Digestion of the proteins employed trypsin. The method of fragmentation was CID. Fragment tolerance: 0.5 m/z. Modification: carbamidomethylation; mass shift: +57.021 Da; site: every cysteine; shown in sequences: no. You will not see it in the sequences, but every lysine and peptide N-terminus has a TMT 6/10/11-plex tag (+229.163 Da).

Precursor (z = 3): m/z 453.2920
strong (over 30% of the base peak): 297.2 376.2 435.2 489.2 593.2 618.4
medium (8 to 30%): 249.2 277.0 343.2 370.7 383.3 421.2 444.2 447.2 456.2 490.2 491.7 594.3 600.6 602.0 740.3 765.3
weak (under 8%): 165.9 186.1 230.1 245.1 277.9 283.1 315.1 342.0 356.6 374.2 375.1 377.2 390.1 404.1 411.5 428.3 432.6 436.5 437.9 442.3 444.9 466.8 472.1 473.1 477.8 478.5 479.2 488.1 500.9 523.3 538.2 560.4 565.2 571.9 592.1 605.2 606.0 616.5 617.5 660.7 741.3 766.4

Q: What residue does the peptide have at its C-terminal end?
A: It is lysine (K).

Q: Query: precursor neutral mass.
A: Subtract 1.00728 from the m/z and multiply the result by 3: 1356.854 Da.

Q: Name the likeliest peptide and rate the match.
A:
* IIHFEIK, probability 99%

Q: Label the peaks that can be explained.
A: 297.2 [b3(2+)]; 343.2 [b1]; 370.7 [b4(2+)]; 376.2 [y1]; 377.2 [y1 isotope]; 383.3 [y4(2+)]; 435.2 [b5(2+)]; 447.2 [precursor-H2O(3+)]; 456.2 [b2]; 489.2 [y2]; 490.2 [y2 isotope]; 491.7 [b6(2+)]; 565.2 [a3]; 593.2 [b3]; 594.3 [b3 isotope]; 618.4 [y3]; 740.3 [b4]; 741.3 [b4 isotope]; 765.3 [y4]; 766.4 [y4 isotope]

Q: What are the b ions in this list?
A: b1, b2, b3, b4, b5 and b6.